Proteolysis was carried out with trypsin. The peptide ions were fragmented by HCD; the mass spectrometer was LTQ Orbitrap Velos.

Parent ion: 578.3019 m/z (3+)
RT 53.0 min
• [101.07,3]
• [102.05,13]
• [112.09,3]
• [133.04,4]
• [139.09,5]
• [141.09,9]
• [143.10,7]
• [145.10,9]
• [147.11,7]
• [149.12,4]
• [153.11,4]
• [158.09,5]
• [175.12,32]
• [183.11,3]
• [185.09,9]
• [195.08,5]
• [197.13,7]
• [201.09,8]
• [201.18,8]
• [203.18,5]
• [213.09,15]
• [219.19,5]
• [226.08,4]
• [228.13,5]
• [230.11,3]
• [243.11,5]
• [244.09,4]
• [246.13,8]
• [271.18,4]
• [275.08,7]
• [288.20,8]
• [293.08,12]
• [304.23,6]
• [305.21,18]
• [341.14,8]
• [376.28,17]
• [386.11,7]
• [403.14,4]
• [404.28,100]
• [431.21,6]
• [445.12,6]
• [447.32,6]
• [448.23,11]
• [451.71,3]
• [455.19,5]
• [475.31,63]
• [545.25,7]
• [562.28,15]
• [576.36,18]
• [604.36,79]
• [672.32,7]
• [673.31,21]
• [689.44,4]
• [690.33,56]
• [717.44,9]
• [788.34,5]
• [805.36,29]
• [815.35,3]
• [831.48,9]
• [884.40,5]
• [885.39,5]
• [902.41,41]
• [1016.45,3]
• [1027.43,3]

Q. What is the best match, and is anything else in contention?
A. (itraq8)-VAELNPDQNC(cam)IR
Confidence: very high

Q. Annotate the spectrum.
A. Q immonium 101.07; E immonium 102.05; R-NH3 immonium 112.09; C(cam) immonium 133.04; y1-NH3 158.09; y1 175.12; PD-CO internal 185.09; AE internal 201.09; PD internal 213.09; LN internal 228.13; QN internal 243.11; DQ internal 244.09; y2-NH3 271.18; NC(cam) internal 275.08; y2 288.20; whole tag 305.21; PDQ internal 341.14; a1 376.28; QNC(cam) internal 403.14; b1 404.28; y3-NH3 431.21; a2 447.32; y3 448.23; y7^2 451.71; NPDQ internal 455.19; b2 475.31; y4-NH3 545.25; y4 562.28; a3 576.36; b3 604.36; y5-NH3 673.31; a4 689.44; y5 690.33; b4 717.44; y6-NH3 788.34; y6 805.36; b5 831.48; y7-H2O 884.40; y7-NH3 885.39; y7 902.41; y8 1016.45

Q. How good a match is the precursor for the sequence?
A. Referenced to the computed m/z of 578.3033, the error is -2.4 ppm.

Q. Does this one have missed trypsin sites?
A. Missed sites: 0.

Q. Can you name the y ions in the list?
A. y1, y2, y3, y4, y5, y6, y7 and y8.